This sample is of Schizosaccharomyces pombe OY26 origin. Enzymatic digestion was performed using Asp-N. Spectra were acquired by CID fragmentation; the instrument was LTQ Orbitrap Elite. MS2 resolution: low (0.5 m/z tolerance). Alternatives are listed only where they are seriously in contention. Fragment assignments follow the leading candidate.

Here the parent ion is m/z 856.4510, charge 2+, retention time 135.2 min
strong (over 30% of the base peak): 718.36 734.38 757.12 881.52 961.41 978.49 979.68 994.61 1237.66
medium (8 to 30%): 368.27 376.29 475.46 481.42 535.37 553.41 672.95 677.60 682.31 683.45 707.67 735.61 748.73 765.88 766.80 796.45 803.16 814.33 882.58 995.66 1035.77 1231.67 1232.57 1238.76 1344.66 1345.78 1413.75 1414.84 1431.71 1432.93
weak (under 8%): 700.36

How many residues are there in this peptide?
It has 15 residues.

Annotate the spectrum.
368.27 → y3
481.42 → y4
677.60 → y6
734.38 → y7
881.52 → y8
994.61 → y9
1237.66 → y11
376.29 → b3
475.46 → b4
718.36 → b6
978.49 → b8
1231.67 → b11
1344.66 → b12
1431.71 → b13
700.36 → b6-H2O
814.33 → b7-NH3
1413.75 → b13-H2O
882.58 → y8 isotope
979.68 → b8 isotope
995.66 → y9 isotope
1232.57 → b11 isotope
1238.76 → y11 isotope
1345.78 → b12 isotope
1414.84 → b13-H2O isotope

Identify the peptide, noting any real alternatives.
DIFVNELFGPVLSVY (0.99)

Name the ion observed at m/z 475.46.
m/z 475.46 is labelled b4, which refers to the first 4 residues (DIFV), charge 1+.